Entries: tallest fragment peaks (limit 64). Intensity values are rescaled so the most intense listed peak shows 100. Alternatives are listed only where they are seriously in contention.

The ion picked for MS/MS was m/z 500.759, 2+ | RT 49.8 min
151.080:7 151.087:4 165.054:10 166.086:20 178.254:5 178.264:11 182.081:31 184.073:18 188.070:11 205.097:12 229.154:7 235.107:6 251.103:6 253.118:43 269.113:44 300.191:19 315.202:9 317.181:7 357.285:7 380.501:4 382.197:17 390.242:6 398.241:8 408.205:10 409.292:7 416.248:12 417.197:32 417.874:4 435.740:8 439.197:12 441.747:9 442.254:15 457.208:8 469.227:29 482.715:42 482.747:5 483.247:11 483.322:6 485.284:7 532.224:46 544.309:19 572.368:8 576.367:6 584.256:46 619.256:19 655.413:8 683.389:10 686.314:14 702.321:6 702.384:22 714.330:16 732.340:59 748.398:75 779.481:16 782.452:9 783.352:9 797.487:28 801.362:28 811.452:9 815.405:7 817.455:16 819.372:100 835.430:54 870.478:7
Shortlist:
1. KSVTQGFSF (0.99)
Formula: C46H69N11O14; Matched intensity: 24%; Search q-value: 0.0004; Observed mass: 999.503 Da; Residues whose order the peaks leave open: K1-V3, G6-F7
Interpreted peaks: y1 at 166.086 | y2-H2O at 235.107 | y2 at 253.118 | b3 at 315.202 | b4-H2O at 398.241 | b4 at 416.248 | y4-H2O at 439.197 | y4 at 457.208 | b5 at 544.309 | y6 at 686.314 | b7 at 748.398 | b8 at 835.430

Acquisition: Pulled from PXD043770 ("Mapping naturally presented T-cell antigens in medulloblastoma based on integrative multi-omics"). The sample was sourced from Homo sapiens. Conditions of this sample: material: brain tumor tissue; clinical group: medulloblastoma; extract: HLA class I immunoprecipitation (W6/32). Take into account that no protease digestion was applied to these peptides. Data were collected with CID fragmentation on Orbitrap Fusion Lumos.